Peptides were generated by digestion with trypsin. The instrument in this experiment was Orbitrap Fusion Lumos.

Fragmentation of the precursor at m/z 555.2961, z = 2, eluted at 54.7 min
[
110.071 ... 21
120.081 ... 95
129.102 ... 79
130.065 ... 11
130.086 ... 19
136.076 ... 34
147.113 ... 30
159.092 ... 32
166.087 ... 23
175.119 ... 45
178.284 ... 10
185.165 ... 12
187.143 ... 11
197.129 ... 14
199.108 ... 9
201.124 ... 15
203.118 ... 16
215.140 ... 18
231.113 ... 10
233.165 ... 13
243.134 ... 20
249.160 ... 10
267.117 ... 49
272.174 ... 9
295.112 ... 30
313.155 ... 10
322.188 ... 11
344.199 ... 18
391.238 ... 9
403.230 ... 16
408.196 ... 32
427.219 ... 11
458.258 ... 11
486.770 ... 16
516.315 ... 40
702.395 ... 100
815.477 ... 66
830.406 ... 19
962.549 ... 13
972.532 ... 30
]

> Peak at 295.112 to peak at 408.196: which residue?
A gap of 113.084 fits leucine or isoleucine (L/I), residue mass 113.084.

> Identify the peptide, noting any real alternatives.
M(+15.99)FLWLVER - 99%

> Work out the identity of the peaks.
y_1 175.12
y_3 403.23
y_4 516.32
y_5 702.40
y_6 815.48
y_7 962.55
b_2 295.11
b_3 408.20
b_2-CH4SO 231.11
b_3-CH4SO 344.20
a_2 267.12
imm. F 120.08
imm. W 159.09